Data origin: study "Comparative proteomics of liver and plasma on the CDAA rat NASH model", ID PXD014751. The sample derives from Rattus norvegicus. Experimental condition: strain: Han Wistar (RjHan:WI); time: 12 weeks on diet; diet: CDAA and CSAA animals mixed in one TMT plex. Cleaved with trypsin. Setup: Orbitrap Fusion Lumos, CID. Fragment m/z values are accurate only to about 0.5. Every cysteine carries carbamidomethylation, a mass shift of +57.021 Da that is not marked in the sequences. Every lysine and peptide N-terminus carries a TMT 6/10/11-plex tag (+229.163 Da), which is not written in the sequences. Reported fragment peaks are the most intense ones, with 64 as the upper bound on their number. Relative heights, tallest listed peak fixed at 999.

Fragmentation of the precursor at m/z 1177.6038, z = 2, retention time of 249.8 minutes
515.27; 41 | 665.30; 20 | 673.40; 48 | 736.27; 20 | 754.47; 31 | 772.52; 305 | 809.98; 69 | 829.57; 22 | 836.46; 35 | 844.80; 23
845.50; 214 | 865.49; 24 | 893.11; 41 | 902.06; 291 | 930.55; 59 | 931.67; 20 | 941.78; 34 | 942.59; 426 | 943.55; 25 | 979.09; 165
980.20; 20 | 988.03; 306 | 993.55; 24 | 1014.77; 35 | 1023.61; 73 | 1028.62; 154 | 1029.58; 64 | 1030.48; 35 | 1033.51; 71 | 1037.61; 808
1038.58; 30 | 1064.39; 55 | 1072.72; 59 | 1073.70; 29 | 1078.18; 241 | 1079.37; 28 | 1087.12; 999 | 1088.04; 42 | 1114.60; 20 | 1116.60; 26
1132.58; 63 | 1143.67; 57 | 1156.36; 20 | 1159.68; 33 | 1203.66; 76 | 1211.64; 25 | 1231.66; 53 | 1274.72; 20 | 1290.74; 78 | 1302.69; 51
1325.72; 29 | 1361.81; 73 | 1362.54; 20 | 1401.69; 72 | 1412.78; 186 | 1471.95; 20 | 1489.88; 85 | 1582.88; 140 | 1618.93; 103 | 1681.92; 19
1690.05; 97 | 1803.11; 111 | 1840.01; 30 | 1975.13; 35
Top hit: DGIGTVGISNFAQEALGDVVY
How sure: firm
PTMs: only the fixed ones
Mass error: -3.1 ppm
Cleavages seen: 14 of 20
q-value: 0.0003
Precursor neutral mass: 2353.193 Da
Residues whose order the peaks leave open: D1-I3, G4-T5, G17-D18, V19-Y21
Marked peaks:
m/z 865.49: y8
m/z 993.55: y9
m/z 1211.64: y11
m/z 1325.72: y12
m/z 1412.78: y13
m/z 1582.88: y15
m/z 1681.92: y16
m/z 1840.01: y18
m/z 515.27: b3
m/z 673.40: b5
m/z 772.52: b6
m/z 829.57: b7
m/z 942.59: b8
m/z 1143.67: b10
m/z 1290.74: b11
m/z 1361.81: b12
m/z 1489.88: b13
m/z 1618.93: b14
m/z 1690.05: b15
m/z 1803.11: b16
m/z 1975.13: b18
m/z 754.47: b6-H2O
m/z 1471.95: b13-H2O
m/z 943.55: b8+i